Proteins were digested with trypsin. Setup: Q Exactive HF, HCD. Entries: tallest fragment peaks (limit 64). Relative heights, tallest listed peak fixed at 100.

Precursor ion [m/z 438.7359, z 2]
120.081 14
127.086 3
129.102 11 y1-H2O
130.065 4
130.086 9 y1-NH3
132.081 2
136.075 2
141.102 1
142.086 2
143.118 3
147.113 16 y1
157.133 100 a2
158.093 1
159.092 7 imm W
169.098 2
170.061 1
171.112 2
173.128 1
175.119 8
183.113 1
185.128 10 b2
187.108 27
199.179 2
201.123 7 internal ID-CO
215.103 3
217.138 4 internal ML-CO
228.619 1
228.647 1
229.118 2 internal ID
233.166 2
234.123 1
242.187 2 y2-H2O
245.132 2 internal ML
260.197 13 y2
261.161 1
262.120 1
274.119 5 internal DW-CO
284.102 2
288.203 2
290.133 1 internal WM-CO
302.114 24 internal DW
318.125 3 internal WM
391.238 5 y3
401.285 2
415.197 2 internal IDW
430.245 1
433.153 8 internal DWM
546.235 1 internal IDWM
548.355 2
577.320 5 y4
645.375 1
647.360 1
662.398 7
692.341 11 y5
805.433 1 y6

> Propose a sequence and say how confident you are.
AIDWMLK - 99%